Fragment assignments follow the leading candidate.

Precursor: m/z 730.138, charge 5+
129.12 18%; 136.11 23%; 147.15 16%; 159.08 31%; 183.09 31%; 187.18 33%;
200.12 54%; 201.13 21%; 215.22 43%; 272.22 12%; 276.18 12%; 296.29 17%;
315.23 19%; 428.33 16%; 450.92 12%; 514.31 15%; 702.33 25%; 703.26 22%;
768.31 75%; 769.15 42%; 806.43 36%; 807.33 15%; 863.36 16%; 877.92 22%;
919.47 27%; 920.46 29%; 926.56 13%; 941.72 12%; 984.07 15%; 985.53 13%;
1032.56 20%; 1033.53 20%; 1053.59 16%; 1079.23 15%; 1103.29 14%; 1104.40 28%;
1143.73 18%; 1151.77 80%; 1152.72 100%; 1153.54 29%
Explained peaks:
* 1151.77 = y18++
* 768.31 = y18+++
* 200.12 = b2
* 183.09 = b2-NH3
* 159.08 = imm(W)
* 919.47 = b8
* 702.33 = y16+++
* 136.11 = imm(Y)
* 129.12 = y1-H2O
* 147.15 = y1
* 984.07 = y15++
* 514.31 = y4
* 1103.29 = y17++
* 926.56 = y14++
* 276.18 = y2
First choice: AQWGSNM(ox)QVTLIPTHDSEVMREWYQETHEK [98%]
Chemical formula: C158H236N44O52S2 | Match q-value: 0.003 | Protein match: Microtubule-associated protein 1B (Map1b, P14873) | Order not fixed by the main ion series: A1-Q2, W3-Q8, V9-I12, S17-E26, T27-H28

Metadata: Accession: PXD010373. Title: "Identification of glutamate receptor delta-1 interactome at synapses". Taxon: Mus musculus. Recorded for this sample: strain: Swiss; material: brain synaptic membrane fraction; time: postnatal day 15; extract: immunoprecipitation, on-bead tryptic digest. The sample was digested using trypsin. Run on Orbitrap Fusion Lumos, fragmented with HCD. Fragment m/z values are accurate only to about 0.5.